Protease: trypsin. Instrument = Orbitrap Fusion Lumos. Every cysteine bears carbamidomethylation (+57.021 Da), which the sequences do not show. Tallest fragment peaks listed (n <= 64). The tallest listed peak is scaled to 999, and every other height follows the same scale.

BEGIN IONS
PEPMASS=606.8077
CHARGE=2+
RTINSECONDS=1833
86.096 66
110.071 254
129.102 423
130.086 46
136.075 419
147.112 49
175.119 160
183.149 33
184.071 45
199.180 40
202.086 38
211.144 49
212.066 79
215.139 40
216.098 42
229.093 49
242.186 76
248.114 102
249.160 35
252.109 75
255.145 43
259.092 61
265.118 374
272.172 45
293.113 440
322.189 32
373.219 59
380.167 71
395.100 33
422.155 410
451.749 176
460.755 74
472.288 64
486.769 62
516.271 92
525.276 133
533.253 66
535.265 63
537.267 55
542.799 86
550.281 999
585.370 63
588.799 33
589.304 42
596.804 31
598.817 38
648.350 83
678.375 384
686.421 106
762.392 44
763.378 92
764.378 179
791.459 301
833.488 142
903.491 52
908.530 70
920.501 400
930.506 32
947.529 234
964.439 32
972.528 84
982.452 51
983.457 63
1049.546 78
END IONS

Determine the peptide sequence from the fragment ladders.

The precursor, m/z 606.8077 with charge state 2+, has neutral mass 1211.601 Da.

The y ladder begins at 19.018 (water plus a proton) and is read from the C-terminus:
y1 175.119: +156.101 = R
y2 322.189: +147.070 = F
y4 550.281: +228.092 = a gap consistent with D + L/I, or E + V, or M + P, or N + N
y5 678.375: +128.094 = K
y6 791.459: +113.084 = L/I
y7 920.501: +129.042 = E
y8 1049.546: +129.045 = E
From the last y ion up to MH+: 163.06 = Y

With a proton (1.007) as the starting point, the b ladder from the N-terminus reads:
b2 293.113: +292.106 = a gap consistent with E + Y
b3 422.155: +129.042 = E

What the steps support is YEELK{228.092}FR; they leave the rest open. Mass does not tell L from I, so L stands for either.

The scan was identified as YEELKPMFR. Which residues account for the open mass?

228.092 Da is PM, whose residues add up to 228.093.
The whole peptide comes to 1211.601 Da, against 1211.601 measured.

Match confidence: confident
What each peak is: y4 = 550.281 | b2 = 293.113 | imm. Y = 136.075 | b3 = 422.155 | y7 = 920.501 | y5 = 678.375 | a2 = 265.118 | y6 = 791.459 | y7-H2O²⁺ = 451.749 | y1 = 175.119 | y8²⁺ = 525.276 | y8-H2O²⁺ = 516.271 | y8 = 1049.546 | internal LK = 242.186 | y7²⁺ = 460.755 | imm. L/I = 86.096 | y4-NH3 = 533.253 | internal EE = 259.092 | y2 = 322.189